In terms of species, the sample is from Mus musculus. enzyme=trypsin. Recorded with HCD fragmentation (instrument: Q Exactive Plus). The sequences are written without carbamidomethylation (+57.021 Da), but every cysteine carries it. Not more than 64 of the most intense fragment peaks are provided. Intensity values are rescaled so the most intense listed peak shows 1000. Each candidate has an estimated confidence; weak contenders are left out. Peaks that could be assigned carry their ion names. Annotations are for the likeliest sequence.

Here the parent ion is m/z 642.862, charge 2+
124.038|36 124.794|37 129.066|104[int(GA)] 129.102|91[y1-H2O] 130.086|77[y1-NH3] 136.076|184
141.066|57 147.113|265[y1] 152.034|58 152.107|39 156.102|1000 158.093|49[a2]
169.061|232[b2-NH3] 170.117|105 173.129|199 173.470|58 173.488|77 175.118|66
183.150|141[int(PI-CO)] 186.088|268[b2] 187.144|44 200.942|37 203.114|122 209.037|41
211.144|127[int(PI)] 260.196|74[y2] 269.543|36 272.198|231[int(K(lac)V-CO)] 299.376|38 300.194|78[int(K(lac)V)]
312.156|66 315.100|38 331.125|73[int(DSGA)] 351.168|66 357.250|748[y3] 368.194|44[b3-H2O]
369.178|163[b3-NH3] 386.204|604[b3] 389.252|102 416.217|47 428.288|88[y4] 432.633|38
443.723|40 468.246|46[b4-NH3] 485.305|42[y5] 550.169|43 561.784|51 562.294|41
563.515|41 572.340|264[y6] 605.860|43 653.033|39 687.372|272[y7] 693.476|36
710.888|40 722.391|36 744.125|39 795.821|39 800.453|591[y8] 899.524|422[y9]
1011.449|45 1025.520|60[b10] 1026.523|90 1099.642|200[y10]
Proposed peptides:
1) GQK(lac)VLDSGAPIK, 0.90
Modified residues: lactylation on K3
Molecular formula: C56H97N15O19
Explained intensity: 62%
Bonds covered: 10 of 11
Protein's organism: Mus musculus
Residues whose order the peaks leave open: G1-Q2